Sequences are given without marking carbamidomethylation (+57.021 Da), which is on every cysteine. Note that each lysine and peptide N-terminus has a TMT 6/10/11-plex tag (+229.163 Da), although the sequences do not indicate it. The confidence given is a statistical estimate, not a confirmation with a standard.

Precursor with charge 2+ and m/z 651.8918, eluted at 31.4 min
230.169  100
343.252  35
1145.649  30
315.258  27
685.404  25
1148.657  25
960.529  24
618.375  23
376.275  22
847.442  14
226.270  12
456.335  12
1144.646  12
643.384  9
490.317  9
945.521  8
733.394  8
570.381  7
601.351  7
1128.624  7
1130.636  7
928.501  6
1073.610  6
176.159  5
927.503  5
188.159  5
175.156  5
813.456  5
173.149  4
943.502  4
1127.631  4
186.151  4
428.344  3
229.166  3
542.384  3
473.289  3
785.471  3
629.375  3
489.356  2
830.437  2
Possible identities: {"ILNDQNK": "99%"}
Modified residues: only the fixed ones
Calculated mass: 1301.7709 Da
Precursor error: -1.4 ppm
Explained intensity: 70%
Order not fixed by the main ion series: none
Identified fragments:
230.169  100 "whole tag"
343.252  35 "b1+"
1145.649  30 "?"
315.258  27 "a1+"
685.404  25 "b4+"
1148.657  25 "?"
960.529  24 "y6+"
618.375  23 "y3+"
376.275  22 "y1+"
847.442  14 "y5+"
226.270  12 "?"
456.335  12 "b2+"
1144.646  12 "?"
643.384  9 "parent-NH3++"
490.317  9 "y2+"
945.521  8 "?"
733.394  8 "y4+"
570.381  7 "b3+"
601.351  7 "y3-NH3+"
1128.624  7 "?"
1130.636  7 "?"
928.501  6 "?"
1073.610  6 "?"
176.159  5 "?"
927.503  5 "b6+"
188.159  5 "?"
175.156  5 "?"
813.456  5 "b5+"
173.149  4 "?"
943.502  4 "y6-NH3+"
1127.631  4 "?"
186.151  4 "?"
428.344  3 "a2+"
229.166  3 "?"
542.384  3 "a3+"
473.289  3 "y2-NH3+"
785.471  3 "a5+"
629.375  3 "?"
489.356  2 "?"
830.437  2 "?"

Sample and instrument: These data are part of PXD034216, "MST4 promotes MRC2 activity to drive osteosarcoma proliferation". The sample was sourced from Homo sapiens. Recorded for this sample: strain: SaOS-2; material: osteosarcoma cells; tmt mix: MST4 overexpression and empty vector control, three replicates each. Proteolysis: trypsin. Fragmentation was carried out by HCD, with Orbitrap Fusion as the instrument.